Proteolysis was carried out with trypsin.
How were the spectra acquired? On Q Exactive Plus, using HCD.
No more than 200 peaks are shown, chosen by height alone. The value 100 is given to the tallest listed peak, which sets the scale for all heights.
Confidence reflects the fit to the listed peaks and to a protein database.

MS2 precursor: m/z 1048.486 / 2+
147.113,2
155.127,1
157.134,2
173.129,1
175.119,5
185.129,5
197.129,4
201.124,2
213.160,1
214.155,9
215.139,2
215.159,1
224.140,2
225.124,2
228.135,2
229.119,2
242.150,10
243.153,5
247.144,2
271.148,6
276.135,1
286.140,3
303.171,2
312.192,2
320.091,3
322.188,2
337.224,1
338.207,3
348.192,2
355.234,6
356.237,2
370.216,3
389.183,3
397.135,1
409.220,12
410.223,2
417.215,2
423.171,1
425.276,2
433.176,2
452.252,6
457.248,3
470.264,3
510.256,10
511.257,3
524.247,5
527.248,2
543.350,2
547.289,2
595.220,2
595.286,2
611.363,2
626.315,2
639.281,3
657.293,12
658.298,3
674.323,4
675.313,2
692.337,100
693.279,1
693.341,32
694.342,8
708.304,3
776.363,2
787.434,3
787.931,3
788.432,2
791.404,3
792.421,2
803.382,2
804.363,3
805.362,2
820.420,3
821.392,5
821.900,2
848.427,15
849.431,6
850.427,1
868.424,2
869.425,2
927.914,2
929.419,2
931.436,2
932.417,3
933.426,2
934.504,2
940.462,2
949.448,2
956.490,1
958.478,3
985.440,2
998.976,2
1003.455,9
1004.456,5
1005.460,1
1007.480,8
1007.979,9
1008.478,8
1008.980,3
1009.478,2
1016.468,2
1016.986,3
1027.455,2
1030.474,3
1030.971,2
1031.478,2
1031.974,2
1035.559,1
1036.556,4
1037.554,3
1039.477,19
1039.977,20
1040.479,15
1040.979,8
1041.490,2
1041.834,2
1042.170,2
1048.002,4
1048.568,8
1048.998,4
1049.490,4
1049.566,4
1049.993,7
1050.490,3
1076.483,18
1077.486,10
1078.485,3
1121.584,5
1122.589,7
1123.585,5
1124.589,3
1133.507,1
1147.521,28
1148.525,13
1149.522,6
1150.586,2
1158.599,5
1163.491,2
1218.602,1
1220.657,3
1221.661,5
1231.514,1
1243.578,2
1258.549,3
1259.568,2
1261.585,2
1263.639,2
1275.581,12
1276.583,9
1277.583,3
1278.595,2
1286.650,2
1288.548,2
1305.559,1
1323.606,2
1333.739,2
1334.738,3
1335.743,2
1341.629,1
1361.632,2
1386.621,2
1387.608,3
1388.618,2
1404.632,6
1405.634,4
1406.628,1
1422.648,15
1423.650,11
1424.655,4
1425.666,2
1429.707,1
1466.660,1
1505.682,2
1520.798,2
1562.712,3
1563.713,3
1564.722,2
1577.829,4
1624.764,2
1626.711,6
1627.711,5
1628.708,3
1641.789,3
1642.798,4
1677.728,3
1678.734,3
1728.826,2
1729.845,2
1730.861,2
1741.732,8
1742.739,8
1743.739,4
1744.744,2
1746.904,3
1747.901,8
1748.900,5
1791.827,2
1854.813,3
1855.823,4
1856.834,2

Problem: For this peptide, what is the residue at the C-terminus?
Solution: R, arginine.

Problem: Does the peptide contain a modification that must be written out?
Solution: Reportable modification: yes; oxidation on M6 and N-ethylmaleimide on C10.

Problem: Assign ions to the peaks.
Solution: 692.337 = y6; 693.341 = y6 13C; 1147.521 = y10; 1039.977 = prec-H2O++ 13C; 1039.477 = prec-H2O++; 1076.483 = y9; 1040.479 = prec-H2O++ 13C2; 1422.648 = y12; 848.427 = y8; 1148.525 = y10 13C; 1275.581 = y11; 657.293 = b6-NH3; 409.220 = y3; 1423.650 = y12 13C; 1077.486 = y9 13C; 242.150 = b2; 510.256 = b5-NH3; 214.155 = a2; 1003.455 = b9-NH3; 1276.583 = y11 13C; 1040.979 = prec-H2O++ 13C3; 1741.732 = y15; 1742.739 = y15 13C; 694.342 = y6 13C2; 355.234 = b3; 1149.522 = y10 13C2; 849.431 = y8 13C; 452.252 = b4-H2O; 1404.632 = b12; 1626.711 = y14; 1627.711 = y14 13C; 821.392 = b7; 1004.456 = b9-NH3 13C; 175.119 = y1; 524.247 = y4; 1424.655 = y12 13C2; 1405.634 = b12 13C; 1855.823 = y16 13C; 674.323 = b6; 1743.739 = y15 13C2; 197.129 = internal-VP; 1563.713 = y14-CH4SO 13C; 1078.485 = y9 13C2; 658.298 = b6-NH3 13C; 286.140 = internal-LDG; 804.363 = b7-NH3; 1277.583 = y11 13C2; 470.264 = b4; 1562.712 = y14-CH4SO; 791.404 = y7; 932.417 = b8-NH3; 1628.708 = y14 13C2; 511.257 = b5-NH3 13C; 1387.608 = b12-NH3; 320.091 = internal-DGM[+15.9949]; 1854.813 = y16; 338.207 = b3-NH3; 1677.728 = y15-CH4SO; 1678.734 = y15-CH4SO 13C; 1258.549 = y11-NH3; 229.119 = internal-LD; 927.914 = y16++; 675.313 = y6-NH3; 433.176 = internal-LDGM[+15.9949]; 1388.618 = b12-NH3 13C; 803.382 = b7-H2O; 949.448 = b8; 1564.722 = y14-CH4SO 13C2; 410.223 = y3 13C; 225.124 = b2-NH3; 931.436 = b8-H2O; 322.188 = y2; 224.140 = b2-H2O; 1856.834 = y16 13C2; 805.362 = b7-NH3 13C; 201.124 = internal-LD-CO; 356.237 = b3 13C; 933.426 = b8-NH3 13C; 1386.621 = b12-H2O; 1425.666 = y12 13C3; 1505.682 = y13-CH4SO; 1278.595 = y11 13C3; 1744.744 = y15 13C3; 595.286 = y5; 956.490 = b9-CH4SO; 276.135 = internal-FQ; 1406.628 = b12 13C2; 215.159 = a2 13C; 337.224 = b3-H2O; 1231.514 = b10-NH3; 423.171 = internal-M[+15.9949]FQ; 1305.559 = b11; 1005.460 = b9-NH3 13C2; 850.427 = y8 13C2

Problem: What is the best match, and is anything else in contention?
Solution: QLLDGM[+15.9949]FQAC[+125.0477]GVPADSFR - confident, 99%